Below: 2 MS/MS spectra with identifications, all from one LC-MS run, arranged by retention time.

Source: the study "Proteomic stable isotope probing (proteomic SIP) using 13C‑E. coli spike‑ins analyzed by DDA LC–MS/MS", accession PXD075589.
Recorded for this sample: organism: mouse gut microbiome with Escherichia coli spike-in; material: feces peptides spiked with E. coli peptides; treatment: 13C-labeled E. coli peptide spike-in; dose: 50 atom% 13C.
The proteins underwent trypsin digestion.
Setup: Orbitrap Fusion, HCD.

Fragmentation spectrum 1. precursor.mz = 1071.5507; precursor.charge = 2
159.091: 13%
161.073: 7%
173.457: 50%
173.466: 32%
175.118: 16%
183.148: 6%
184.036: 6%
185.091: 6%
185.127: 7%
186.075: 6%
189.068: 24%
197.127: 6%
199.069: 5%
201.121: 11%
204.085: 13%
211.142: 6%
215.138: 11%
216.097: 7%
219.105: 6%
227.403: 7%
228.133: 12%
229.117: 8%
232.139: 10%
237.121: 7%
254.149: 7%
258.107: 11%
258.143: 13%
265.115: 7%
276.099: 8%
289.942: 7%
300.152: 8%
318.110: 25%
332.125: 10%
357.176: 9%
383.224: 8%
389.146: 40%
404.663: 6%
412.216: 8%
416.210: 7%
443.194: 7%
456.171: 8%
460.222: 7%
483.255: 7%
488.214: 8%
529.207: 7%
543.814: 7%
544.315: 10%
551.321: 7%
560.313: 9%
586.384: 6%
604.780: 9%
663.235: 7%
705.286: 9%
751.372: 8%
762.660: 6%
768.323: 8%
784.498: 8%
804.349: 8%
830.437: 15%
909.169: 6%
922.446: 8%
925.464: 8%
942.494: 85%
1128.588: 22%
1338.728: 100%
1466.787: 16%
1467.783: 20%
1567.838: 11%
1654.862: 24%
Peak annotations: 1338.73 is y13 | 942.49 is y9 | 1128.59 is y11 | 1467.78 is y15 isotope | 175.12 is y1 | 1466.79 is y15 | 1567.84 is y16 | 232.14 is y2 | 560.31 is y5 | 804.35 is b9 | 925.46 is y9-NH3 | 300.15 is internal-DAI | 383.22 is internal-SVPV | 254.15 is internal-PVG
Candidate sequences: {"GM[+15.9949]DAIATGAPISVPVGENTLGR": 0.90}
Mods: oxidation on M2
Bond coverage: 8 of 21

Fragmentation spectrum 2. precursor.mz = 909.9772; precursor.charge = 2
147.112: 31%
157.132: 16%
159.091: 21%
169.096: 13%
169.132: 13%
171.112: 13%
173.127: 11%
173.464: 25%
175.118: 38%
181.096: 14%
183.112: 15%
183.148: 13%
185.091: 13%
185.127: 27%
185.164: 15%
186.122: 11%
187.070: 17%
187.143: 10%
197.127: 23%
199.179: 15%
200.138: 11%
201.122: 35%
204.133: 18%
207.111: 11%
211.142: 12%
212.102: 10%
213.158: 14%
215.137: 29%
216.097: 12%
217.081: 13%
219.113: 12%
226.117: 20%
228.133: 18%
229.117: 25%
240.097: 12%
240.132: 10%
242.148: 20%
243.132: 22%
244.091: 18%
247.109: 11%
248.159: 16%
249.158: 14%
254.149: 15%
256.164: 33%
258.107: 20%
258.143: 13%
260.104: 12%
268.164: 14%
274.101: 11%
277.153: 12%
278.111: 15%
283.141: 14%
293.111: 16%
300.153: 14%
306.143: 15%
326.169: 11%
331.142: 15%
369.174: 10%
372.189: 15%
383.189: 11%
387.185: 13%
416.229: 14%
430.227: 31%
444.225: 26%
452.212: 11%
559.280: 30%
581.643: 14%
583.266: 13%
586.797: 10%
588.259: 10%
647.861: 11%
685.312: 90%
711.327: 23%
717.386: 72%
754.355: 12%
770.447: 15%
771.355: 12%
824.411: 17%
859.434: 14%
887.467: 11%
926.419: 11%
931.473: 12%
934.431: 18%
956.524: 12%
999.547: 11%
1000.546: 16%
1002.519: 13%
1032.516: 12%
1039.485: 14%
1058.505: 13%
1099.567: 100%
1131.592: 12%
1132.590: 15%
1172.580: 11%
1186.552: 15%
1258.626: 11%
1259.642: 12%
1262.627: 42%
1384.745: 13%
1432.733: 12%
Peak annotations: 1099.57 is y11 | 717.39 is y7 | 1262.63 is y12 | 175.12 is y1 | 256.16 is b3 | 185.13 is b2 | 444.23 is b5 | 157.13 is a2 | 331.14 is internal-AAMG | 268.16 is internal-PAV | 416.23 is a5 | 1002.52 is y10 | 1432.73 is y14 | 931.47 is y9 | 260.10 is internal-AMG | 326.17 is internal-DPL | 383.19 is internal-PAVD
Candidate sequences: {"IAAMGIYPAVDPLASSSR": 0.99}
Mods: none
Bond coverage: 10 of 17